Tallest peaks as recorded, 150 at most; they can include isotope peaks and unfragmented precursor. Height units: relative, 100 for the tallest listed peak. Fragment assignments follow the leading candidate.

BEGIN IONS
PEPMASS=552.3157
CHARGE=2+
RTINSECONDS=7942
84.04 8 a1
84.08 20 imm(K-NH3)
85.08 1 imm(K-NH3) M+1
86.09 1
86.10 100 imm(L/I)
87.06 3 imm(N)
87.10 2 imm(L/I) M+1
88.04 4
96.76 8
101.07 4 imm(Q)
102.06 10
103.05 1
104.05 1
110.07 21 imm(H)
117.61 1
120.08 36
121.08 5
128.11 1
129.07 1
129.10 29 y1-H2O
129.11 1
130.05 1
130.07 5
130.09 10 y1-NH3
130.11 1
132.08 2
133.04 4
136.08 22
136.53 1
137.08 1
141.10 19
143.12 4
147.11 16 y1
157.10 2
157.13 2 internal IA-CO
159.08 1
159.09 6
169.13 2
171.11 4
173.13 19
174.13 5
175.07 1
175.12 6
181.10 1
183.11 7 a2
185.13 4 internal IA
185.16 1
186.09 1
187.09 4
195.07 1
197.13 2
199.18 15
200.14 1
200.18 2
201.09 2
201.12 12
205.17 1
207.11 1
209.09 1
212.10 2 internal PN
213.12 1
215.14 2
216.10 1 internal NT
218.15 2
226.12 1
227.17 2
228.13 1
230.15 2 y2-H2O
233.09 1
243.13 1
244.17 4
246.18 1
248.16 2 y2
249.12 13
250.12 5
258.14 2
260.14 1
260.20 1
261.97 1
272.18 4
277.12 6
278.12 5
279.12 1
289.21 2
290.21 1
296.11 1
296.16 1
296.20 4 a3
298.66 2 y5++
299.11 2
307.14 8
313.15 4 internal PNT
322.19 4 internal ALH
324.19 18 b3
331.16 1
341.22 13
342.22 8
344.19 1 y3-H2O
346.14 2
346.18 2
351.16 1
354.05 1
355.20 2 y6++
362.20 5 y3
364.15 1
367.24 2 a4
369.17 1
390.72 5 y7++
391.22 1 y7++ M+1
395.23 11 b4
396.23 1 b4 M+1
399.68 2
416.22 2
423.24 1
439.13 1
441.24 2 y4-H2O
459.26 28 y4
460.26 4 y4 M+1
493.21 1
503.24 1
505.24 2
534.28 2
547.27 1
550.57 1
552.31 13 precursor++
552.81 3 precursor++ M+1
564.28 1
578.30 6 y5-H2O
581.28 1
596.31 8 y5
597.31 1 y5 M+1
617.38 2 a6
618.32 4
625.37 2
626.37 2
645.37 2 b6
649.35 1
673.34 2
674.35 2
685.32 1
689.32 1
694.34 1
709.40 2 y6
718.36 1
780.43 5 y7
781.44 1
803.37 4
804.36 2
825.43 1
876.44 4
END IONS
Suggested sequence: (pyro)-QVIALHPNTK
Estimated confidence: 0.99
Also possible: n/a
Molecular formula: C50H82N14O14
Precursor error: +3.0 ppm
Bond coverage: 7 of 9
Protein match: beta-N-acetylhexosaminidase (TRIADDRAFT_2382, B3RUQ5)
Position in protein: 130-139
Observed mass: 1102.617 Da

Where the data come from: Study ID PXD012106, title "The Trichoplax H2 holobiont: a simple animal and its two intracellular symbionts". Sampled organism(s): Trichoplax sp. H2. The sample: material: whole animals. The peptides result from digestion with trypsin. Measured on Q Exactive (HCD).